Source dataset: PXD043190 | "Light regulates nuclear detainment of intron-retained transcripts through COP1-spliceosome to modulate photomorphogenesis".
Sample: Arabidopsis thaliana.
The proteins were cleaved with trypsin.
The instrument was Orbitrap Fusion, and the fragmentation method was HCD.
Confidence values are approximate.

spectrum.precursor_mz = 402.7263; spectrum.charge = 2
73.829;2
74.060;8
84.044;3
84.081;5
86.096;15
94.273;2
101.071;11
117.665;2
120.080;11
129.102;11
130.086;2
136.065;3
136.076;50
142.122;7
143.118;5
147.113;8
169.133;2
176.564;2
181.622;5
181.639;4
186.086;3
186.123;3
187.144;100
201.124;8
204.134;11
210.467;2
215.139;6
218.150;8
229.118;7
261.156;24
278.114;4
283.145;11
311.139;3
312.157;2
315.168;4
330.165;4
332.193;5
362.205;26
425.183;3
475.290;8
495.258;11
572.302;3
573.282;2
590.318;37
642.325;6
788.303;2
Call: TIDLTGGK, very high, 99%
PTMs: none
Molecular formula: C34H61N9O13
Monoisotopic mass: 803.4389 Da
Precursor mass error: -1.0 ppm
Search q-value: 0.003
Precursor neutral mass: 803.438 Da
Order not shown by the fragments: T1-I2
Marked peaks: {"y_1": 147.113, "y_2": 204.134, "y_3": 261.156, "y_4": 362.205, "y_5": 475.290, "y_6": 590.318, "b_2": 215.139, "b_3": 330.165, "y_1-H2O": 129.102, "y_1-NH3": 130.086, "y_2-H2O": 186.123, "y_6-H2O": 572.302, "y_6-NH3": 573.282, "b_3-H2O": 312.157, "a_1": 74.060, "a_2": 187.144, "int(ID-CO)": 201.124, "int(ID)": 229.118, "imm K-NH3": 84.081, "imm L/I": 86.096}